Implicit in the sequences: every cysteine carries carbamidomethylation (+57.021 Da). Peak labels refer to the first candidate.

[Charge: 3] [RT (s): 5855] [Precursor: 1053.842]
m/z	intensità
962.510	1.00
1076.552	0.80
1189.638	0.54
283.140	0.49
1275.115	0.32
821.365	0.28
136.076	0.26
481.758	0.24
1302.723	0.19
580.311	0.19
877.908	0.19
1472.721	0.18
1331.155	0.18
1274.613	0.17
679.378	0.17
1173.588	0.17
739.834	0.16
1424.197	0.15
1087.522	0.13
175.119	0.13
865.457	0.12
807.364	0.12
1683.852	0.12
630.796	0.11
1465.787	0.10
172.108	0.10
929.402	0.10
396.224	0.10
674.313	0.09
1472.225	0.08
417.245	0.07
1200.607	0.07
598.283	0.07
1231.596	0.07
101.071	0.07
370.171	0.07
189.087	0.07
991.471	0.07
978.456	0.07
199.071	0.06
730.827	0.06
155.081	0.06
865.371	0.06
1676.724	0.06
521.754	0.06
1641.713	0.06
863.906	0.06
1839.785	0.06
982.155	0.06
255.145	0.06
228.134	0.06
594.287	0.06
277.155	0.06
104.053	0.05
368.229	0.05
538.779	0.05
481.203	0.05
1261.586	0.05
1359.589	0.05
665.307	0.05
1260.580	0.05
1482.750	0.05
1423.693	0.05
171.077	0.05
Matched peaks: y1 175.119, y3 417.245, y4 580.311, y5 679.378, y6 865.457, y7 962.510, y7^2 481.758, y8 1076.552, y8^2 538.779, y9 1189.638, y10 1302.723, y11 1465.787, y13 1683.852, y18^2 1173.588, y20^2 1274.613, y21^2 1331.155, y23^2 1423.693, y24^2 1472.225, b16^2 929.402, b2-H2O 199.071, b5-H2O 481.203, b6-H2O 594.287, b15-H2O 1676.724, b16-H2O 1839.785, a2 189.087, int(PG) 155.081, int(IN) 228.134, int(YI) 277.155, int(PGQ) 283.140, int(SPGQ) 370.171, int(PGQL) 396.224, int(PGQLSD) 598.283, immonium Q 101.071, immonium M 104.053, immonium Y 136.076, y20^2 iso1 1275.115, y23^2 iso1 1424.197, y24^2 iso1 1472.721
Best candidate: ESPGQLSDYRVEN(deam)SMYIINPWVYLER
Posterior probability: 99%
Next best: none found
Backbone bonds with an ion: 16 of 25 | Observed mass: 3158.504 Da

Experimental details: organism=Homo sapiens. Sample details: material: saliva; clinical group: healthy; fraction: 8. Protein digestion was performed with trypsin. Fragmented by HCD.